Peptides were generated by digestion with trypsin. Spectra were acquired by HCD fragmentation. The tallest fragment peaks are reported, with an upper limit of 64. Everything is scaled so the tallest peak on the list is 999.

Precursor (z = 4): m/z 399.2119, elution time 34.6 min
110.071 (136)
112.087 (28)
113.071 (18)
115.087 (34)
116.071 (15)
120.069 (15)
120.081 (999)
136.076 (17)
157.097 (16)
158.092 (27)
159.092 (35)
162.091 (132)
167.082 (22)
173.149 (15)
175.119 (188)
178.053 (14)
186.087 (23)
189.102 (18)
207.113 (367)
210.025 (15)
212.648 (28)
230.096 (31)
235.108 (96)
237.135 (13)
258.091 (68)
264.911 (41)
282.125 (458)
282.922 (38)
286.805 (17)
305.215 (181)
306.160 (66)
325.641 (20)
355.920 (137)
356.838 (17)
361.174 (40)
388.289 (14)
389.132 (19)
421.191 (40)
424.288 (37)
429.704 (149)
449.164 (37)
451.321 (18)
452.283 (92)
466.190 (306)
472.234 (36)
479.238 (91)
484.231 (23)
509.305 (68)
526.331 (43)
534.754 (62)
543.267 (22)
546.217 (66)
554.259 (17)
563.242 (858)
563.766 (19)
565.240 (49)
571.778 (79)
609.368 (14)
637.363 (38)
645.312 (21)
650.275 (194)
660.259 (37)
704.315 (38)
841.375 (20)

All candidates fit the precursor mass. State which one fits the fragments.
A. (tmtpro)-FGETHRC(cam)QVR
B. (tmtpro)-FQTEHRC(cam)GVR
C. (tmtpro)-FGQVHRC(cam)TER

Pick C, (tmtpro)-FGQVHRC(cam)TER.

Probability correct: 0.99
Interpreted peaks: 110.071 imm(H) | 112.087 imm(R-NH3) | 120.081 imm(F) | 158.092 y1-NH3 | 175.119 y1 | 286.805 y6 3+ | 305.215 cleaved tag | 361.174 y5 2+ | 421.191 y6-NH3 2+ | 424.288 a1 | 429.704 y6 2+ | 452.283 b1 | 479.238 y7 2+ | 509.305 b2 | 534.754 y8-NH3 2+ | 543.267 y8 2+ | 565.240 y4 | 571.778 y9 2+ | 609.368 a3 | 637.363 b3 | 704.315 y5-NH3 | 841.375 y6-NH3